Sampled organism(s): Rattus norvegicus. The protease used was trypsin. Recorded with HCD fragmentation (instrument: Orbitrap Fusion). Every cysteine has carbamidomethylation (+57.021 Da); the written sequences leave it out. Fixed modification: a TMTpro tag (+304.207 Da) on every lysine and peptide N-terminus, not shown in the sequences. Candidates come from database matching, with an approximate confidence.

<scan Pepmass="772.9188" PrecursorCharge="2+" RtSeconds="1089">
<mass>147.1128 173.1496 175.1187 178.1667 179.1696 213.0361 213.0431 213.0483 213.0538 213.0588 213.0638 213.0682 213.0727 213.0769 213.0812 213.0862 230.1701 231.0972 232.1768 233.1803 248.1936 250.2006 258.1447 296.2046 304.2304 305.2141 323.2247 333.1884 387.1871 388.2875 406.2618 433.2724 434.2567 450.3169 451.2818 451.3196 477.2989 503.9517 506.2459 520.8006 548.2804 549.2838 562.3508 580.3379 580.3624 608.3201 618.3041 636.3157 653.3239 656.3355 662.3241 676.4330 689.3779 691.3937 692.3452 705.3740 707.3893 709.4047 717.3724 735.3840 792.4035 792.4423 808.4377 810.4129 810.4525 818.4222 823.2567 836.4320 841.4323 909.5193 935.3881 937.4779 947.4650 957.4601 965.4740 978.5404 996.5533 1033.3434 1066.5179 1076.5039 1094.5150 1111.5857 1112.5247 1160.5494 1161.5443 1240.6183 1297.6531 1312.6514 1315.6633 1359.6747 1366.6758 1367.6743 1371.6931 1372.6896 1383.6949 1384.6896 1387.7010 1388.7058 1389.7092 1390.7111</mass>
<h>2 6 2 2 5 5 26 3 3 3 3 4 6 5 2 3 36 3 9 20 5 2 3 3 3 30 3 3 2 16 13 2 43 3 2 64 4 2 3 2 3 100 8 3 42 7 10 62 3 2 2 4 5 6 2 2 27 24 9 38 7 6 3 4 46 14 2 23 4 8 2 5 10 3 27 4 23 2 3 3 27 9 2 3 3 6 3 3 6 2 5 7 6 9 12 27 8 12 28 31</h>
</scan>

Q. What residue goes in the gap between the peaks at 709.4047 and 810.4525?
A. They sit 101.0478 apart, and that matches threonine (T) (residue mass 101.0477).

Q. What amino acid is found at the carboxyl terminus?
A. That is lysine (K).

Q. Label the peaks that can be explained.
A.
- y1, 451.3196
- y2, 580.3624
- y3, 709.4047
- y4, 810.4525
- y5, 909.5193
- y6, 996.5533
- y7, 1111.5857
- b1, 434.2567
- b2, 549.2838
- b3, 636.3157
- b4, 735.3840
- b5, 836.4320
- b6, 965.4740
- b7, 1094.5150
- y2-H2O, 562.3508
- y3-H2O, 691.3937
- y4-H2O, 792.4423
- y6-H2O, 978.5404
- b3-H2O, 618.3041
- b4-H2O, 717.3724
- b5-H2O, 818.4222
- b6-H2O, 947.4650
- b7-H2O, 1076.5039
- a1, 406.2618
- a3, 608.3201
- a4, 707.3893
- a5, 808.4377
- a6, 937.4779
- a7, 1066.5179
- int TE-H2O, 213.0862
- int TE, 231.0972
- whole tag, 305.2141

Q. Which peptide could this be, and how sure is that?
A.
- EDSVTEEK | very high

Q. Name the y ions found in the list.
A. y1, y2, y3, y4, y5, y6 and y7.